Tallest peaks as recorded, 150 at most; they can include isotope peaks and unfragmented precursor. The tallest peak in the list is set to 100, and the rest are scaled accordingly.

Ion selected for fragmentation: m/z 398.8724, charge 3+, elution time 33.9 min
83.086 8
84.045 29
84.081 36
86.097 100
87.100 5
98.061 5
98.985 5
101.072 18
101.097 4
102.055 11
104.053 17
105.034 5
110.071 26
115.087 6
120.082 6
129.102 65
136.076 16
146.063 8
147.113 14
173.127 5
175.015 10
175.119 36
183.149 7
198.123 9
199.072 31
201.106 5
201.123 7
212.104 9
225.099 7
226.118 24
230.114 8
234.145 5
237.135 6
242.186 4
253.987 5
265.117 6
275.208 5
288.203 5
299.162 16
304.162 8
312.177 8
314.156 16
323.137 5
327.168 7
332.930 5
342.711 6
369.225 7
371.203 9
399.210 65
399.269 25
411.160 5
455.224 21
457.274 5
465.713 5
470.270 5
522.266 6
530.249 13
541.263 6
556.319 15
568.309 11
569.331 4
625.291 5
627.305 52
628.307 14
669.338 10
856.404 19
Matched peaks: y1 = 175.119, y2 = 312.177, y4 = 530.249, y5 = 627.305, y5(2+) = 314.156, y7 = 856.404, y9(2+) = 541.263, b5 = 568.309, a2 = 183.149, PQT internal = 327.168, PQTQ internal = 455.224, Imm-Q-17 = 84.045, Imm-L/I = 86.097, Imm-Q = 101.072, Imm-M = 104.053, Imm-H = 110.071, Imm-L/I iso1 = 87.100, y5 iso1 = 628.307
Possible peptides:
* IPQTQPMSHR - 0.99
Calculated monoisotopic mass: 1193.5975 Da | Mass error: -1.8 ppm | Matched intensity: 42% | Bond coverage: 6 of 9 | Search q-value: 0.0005 | Order not fixed by the main ion series: P2-Q3, T4-Q5, M7-S8

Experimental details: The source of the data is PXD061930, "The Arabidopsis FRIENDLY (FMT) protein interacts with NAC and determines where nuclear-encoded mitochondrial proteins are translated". Sampled organism(s): Arabidopsis thaliana. Sample conditions: material: seedlings; time: 8 days growth, 6 h biotin labelling; medium: liquid medium; extract: streptavidin-purified biotinylated proteins, on-bead trypsin digest. For digestion, trypsin was used. For these measurements the instrument was Q Exactive Plus.